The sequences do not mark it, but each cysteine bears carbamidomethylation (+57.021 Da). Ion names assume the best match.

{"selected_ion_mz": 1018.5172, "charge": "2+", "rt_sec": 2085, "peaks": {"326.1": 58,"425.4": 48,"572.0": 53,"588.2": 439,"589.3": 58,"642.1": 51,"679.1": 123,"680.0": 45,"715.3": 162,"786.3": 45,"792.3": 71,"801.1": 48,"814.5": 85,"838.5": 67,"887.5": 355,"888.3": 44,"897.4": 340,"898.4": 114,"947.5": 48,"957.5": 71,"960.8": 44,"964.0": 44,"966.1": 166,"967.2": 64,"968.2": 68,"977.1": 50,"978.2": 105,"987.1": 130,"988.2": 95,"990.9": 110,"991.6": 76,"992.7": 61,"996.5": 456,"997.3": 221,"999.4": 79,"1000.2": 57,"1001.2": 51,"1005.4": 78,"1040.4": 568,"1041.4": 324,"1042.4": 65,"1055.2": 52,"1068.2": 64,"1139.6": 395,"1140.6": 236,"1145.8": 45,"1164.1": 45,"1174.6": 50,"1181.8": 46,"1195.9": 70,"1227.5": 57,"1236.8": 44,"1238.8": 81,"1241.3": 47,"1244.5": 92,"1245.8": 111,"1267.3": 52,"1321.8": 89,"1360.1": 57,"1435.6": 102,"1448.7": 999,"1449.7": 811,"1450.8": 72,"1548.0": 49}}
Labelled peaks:
ion	m/z
y6	715.3
y7 +V	814.5
y9 +PE	1040.4
y10 +V	1139.6
y11 +V	1238.8
y13 +PL	1448.7
y14 +V	1548.0
y16++ +PE	887.5
b5	588.2
b8 +PLV	897.4
b9 +V	996.5
b12 +PEV	1321.8
b13 +N	1435.6
b5 M+1	589.3
b8 M+1	898.4
b9 M+1	997.3
y9 M+1	1041.4
y10 M+1	1140.6
y13 M+1	1449.7
Match: M[+15.9949]DPEVPLVVPEVNPEDLK
Estimated confidence: confident
Alternatives: -
Mods: oxidation on M1
Theoretical neutral mass: 2035.0184 Da
Precursor mass error: +0.7 ppm
Explained intensity: 66%
Backbone bonds with an ion: 9 of 17
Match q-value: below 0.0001
Protein's organism: Eubacterium limosum
Order not fixed by the main ion series: M1-D2, P3-E4, P6-L7, P10-E11, P14-K18

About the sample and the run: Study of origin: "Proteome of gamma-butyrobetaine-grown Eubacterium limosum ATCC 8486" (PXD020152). The analysed material came from Eubacterium limosum. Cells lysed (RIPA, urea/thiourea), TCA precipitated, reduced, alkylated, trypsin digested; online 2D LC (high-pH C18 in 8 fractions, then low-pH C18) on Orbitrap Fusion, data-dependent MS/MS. Recorded for this sample: strain: ATCC 8486; genome: CP019962.1; material: cells; treatment: gamma-butyrobetaine as growth substrate; dose: 50 mM; medium: defined anaerobic low salt medium. Proteolysis was carried out with trypsin. These spectra were measured on Orbitrap Fusion. The fragment scans are low resolution (about ±0.5 m/z).